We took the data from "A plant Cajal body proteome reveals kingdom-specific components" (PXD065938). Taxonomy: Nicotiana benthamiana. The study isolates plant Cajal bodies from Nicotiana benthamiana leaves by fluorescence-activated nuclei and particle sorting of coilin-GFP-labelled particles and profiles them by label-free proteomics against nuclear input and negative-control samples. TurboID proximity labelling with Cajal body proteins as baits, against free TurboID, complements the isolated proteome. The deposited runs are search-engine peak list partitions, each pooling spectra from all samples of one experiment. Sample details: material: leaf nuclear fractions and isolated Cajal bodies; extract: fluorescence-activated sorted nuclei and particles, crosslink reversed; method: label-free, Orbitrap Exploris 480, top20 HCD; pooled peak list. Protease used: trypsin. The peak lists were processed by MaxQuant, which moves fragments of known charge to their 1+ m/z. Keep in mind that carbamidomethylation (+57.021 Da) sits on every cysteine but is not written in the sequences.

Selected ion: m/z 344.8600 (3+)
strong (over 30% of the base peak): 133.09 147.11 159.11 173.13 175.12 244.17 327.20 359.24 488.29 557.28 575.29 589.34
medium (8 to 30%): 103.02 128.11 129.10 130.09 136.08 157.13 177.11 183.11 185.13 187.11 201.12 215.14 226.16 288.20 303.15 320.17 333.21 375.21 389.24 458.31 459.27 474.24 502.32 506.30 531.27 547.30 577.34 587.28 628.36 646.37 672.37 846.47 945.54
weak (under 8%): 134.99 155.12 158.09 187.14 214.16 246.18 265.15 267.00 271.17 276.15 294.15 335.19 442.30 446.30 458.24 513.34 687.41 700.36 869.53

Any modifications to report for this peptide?
Negative.

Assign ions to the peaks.
129.10 is y1-H2O, 130.09 is y1-NH3, 147.11 is y1, 159.11 is a2, 187.11 is b2, 215.14 is y4-NH3 2+, 246.18 is y2, 333.21 is y3, 446.30 is y4, 458.24 is b4, 587.28 is b5, 672.37 is a6, 700.36 is b6, 846.47 is y7, 945.54 is y8

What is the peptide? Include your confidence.
* SVRDELSVK	0.99

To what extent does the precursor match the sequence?
The theoretical m/z is 344.8610, which gives an error of -2.9 ppm.

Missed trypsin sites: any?
1 left uncut: after R3.